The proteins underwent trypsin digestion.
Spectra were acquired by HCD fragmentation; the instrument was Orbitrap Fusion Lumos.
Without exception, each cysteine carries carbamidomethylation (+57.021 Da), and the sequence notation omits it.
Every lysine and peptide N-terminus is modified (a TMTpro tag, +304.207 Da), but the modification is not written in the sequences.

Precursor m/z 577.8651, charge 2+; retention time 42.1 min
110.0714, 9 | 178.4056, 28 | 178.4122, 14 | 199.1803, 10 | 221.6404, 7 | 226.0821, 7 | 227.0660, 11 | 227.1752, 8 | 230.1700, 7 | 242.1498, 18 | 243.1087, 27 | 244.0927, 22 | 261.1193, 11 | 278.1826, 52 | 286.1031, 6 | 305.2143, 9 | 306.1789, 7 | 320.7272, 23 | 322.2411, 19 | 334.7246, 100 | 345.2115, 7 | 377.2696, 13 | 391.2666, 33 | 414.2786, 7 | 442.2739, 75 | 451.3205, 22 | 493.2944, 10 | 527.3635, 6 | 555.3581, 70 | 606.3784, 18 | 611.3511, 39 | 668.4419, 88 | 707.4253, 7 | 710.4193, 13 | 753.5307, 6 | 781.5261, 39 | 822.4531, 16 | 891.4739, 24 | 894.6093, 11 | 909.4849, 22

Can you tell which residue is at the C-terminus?
N (asparagine).

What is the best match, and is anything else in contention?
#1 HILILQN: 95%

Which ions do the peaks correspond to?
H immonium at 110.0714; internal IL-CO at 199.1803; internal IL at 227.1752; internal LQ at 242.1498; y(2)-H2O+ at 243.1087; y(2)-NH3+ at 244.0927; y(2)+ at 261.1193; tag ion at 305.2143; b(4)++ at 391.2666; a(1)+ at 414.2786; b(1)+ at 442.2739; a(2)+ at 527.3635; b(2)+ at 555.3581; b(3)+ at 668.4419; a(4)+ at 753.5307; b(4)+ at 781.5261; b(5)+ at 894.6093

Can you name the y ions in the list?
y2.

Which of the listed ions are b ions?
b1, b2, b3, b4 and b5.